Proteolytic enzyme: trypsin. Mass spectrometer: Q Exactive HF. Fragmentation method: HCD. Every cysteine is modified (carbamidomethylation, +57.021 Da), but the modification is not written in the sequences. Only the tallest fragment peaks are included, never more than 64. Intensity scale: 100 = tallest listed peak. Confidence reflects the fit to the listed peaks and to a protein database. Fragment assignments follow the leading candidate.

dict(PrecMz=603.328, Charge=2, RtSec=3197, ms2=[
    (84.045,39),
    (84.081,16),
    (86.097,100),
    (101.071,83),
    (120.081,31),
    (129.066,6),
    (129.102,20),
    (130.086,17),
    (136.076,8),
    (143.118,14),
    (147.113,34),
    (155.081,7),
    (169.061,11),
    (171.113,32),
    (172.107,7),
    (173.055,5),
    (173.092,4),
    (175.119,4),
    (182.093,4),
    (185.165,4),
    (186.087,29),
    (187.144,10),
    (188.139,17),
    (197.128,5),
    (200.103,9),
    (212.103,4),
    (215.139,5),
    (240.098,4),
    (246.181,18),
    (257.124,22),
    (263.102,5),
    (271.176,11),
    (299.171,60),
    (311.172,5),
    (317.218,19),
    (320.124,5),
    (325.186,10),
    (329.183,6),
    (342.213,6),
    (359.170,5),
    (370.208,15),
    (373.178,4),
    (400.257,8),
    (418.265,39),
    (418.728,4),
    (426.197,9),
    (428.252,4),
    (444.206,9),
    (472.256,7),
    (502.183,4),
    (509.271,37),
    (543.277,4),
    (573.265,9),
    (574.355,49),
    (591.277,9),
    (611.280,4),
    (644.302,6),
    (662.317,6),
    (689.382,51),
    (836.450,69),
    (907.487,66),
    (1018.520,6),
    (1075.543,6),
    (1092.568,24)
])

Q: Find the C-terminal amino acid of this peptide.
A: K, lysine.

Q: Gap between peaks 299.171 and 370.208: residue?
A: Spacing 71.037 -> alanine (A), residue mass 71.037.

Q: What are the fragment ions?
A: 147.113 = y1 +K | 246.181 = y2 +V | 317.218 = y3 +A | 418.265 = y4 +T | 574.355 = y6 +GV | 689.382 = y7 +D | 836.450 = y8 +F | 418.728 = y8^2+ | 907.487 = y9 +A | 1092.568 = y11 +GQ | 171.113 = b2 +LG | 299.171 = b3 +Q | 370.208 = b4 +A | 129.102 = y1-H2O | 130.086 = y1-NH3 | 400.257 = y4-H2O | 1018.520 = y10-NH3 | 509.271 = y10-H2O^2+ | 1075.543 = y11-NH3 | 143.118 = a2 | 271.176 = a3 | 342.213 = a4 | 155.081 = TA-H2O internal | 172.107 = QA-CO internal | 173.055 = DG internal | 173.092 = TA internal | 186.087 = GQ internal | 200.103 = QA internal | 257.124 = GQA internal | 263.102 = FD internal | 320.124 = FDG internal | 329.183 = GVTA internal | 84.045 = immonium Q-NH3 | 84.081 = immonium K-NH3 | 86.097 = immonium L/I | 101.071 = immonium Q | 120.081 = immonium F

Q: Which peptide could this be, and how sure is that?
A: LGQAFDGVTAVK (confident)

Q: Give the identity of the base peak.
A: You are looking at immonium L/I at m/z 86.097, which corresponds to the immonium ion of leucine or isoleucine.